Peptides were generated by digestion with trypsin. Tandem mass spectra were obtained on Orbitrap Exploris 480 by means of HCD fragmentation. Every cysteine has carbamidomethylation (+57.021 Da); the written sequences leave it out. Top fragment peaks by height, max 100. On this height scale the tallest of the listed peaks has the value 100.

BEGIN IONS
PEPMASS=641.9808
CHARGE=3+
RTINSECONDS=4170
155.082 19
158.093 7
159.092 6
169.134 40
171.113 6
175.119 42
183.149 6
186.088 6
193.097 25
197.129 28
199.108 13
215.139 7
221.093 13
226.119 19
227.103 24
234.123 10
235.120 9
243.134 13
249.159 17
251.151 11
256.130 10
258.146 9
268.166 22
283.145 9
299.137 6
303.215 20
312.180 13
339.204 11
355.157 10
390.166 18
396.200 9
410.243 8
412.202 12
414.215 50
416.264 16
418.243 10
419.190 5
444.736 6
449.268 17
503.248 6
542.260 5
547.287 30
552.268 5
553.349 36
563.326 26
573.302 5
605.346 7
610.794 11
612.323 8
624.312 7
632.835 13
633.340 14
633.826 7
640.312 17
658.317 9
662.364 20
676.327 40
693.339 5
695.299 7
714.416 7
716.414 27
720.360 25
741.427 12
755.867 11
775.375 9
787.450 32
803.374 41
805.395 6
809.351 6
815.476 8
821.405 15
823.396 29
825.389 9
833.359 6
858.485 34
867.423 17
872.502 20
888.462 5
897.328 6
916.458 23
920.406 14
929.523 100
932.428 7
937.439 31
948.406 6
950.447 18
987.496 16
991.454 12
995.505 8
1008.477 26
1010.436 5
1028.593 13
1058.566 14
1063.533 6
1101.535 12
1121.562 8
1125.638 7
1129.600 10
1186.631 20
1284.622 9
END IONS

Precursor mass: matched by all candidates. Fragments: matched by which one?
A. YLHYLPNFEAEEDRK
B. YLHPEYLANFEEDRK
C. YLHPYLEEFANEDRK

Candidate B: YLHPEYLANFEEDRK. Matched b and y ions per candidate: 6 for A, 17 for B and 7 for C.

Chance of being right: 99%
Marked peaks: 303.215 y2 | 418.243 y3 | 547.287 y4 | 676.327 y5 | 823.396 y6 | 412.202 y6++ | 937.439 y7 | 1008.477 y8 | 1121.562 y9 | 1284.622 y10 | 755.867 y12++ | 414.215 b3 | 640.312 b5 | 803.374 b6 | 916.458 b7 | 987.496 b8 | 1101.535 b9 | 658.317 y5-H2O | 920.406 y7-NH3 | 991.454 y8-NH3 | 396.200 b3-H2O | 249.159 a2 | 775.375 a6 | 888.462 a7 | 390.166 internal-PEY | 503.248 internal-PEYL